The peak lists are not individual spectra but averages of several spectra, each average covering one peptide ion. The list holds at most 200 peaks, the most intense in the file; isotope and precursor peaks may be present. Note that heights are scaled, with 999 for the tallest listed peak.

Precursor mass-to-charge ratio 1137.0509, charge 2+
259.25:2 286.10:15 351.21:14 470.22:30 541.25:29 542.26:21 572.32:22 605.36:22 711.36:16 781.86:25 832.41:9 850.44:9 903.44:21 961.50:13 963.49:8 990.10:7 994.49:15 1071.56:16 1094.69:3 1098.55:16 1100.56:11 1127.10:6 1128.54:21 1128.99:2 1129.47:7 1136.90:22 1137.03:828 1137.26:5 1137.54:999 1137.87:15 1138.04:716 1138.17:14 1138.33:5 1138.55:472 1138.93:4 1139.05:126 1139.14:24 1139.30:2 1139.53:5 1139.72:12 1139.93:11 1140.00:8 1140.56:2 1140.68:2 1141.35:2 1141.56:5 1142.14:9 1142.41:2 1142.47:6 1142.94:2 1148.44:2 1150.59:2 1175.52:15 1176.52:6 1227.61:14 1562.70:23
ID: [Acetyl]-GDAAIAAVHLHESEEEHIFR 90%
Formula: C99H149N29O33
Matched intensity: 89%
Peak identities:
  286.10 b3
  470.22 b5
  541.25 b6
  542.26 b6 13C
  572.32 y4
  711.36 b8
  781.86 y12++
  961.50 b10
  994.49 y17++
  1098.55 b11
  1128.54 precursor-NH3++
  1137.03 precursor++
  1137.54 precursor++ 13C
  1138.04 precursor++ 13C2
  1138.55 precursor++ 13C3
  1175.52 y9
  1176.52 y9 13C
  1227.61 b12
  1562.70 y12

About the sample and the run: The specimen is from Zea mays. Acquired with CID fragmentation.